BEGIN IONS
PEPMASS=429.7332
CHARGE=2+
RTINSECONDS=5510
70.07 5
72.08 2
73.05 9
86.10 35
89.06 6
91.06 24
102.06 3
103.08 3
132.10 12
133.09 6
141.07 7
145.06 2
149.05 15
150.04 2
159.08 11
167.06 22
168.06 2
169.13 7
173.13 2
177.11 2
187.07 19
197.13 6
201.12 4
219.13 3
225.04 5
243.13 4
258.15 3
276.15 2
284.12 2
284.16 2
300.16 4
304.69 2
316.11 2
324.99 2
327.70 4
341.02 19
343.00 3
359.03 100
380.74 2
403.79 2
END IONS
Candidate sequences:
- GEPVSLGSL | 95%
Mods: none
Theoretical neutral mass: 857.4494 Da
Error: +2.8 ppm
Share of listed intensity explained: 28%
From protein: Glutathione peroxidase 1 (GPX1, P07203)
Observed mass: 857.452 Da
Residues whose order the peaks leave open: G1-E2, V4-L6
Ion assignments: 70.07 (immonium P), 72.08 (immonium V), 86.10 (immonium L/I), 102.06 (immonium E), 132.10 (y1+), 159.08 (a2+), 187.07 (b2+), 201.12 (y2-H2O+), 219.13 (y2+), 258.15 (y3-H2O+), 276.15 (y3+), 284.12 (b3+), 284.16 (int. PVS)

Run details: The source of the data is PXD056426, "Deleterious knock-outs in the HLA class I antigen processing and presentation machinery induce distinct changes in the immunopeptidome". The sample material stems from Homo sapiens. Sample conditions: strain: HAP1; material: cultured cells; extract: HLA class I immunopeptides (W6/32 immunoprecipitation). Enzyme field: none; sample not digested. Fragmentation was carried out by HCD, with Q Exactive HF as the instrument.